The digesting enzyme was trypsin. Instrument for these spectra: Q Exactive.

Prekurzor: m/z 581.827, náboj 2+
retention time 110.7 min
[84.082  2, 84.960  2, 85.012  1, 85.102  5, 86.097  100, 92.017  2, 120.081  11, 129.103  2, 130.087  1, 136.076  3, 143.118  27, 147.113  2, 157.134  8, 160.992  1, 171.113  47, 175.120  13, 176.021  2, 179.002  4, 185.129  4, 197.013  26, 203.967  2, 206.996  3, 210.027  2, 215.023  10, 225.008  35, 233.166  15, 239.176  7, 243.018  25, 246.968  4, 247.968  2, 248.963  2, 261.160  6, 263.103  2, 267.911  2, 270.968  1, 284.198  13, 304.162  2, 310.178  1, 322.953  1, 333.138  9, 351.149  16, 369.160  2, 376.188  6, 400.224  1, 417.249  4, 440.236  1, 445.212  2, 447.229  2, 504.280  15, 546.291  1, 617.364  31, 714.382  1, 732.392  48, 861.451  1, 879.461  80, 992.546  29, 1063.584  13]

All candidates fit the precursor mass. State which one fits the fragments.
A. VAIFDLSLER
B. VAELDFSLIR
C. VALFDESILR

(A)

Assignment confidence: almost certain, 99%
What each peak is: imm(L/I) at 86.10, imm(F) at 120.08, a2 at 143.12, int AI-CO at 157.13, b2 at 171.11, y1 at 175.12, int AI at 185.13, int IF-CO at 233.17, int IF at 261.16, int FD at 263.10, b3 at 284.20, y2 at 304.16, int IFD at 376.19, y3-NH3 at 400.22, y3 at 417.25, y7^2 at 440.24, int AIFD at 447.23, y4 at 504.28, b5 at 546.29, y5 at 617.36, y6-H2O at 714.38, y6 at 732.39, y7-H2O at 861.45, y7 at 879.46, y8 at 992.55, y9 at 1063.58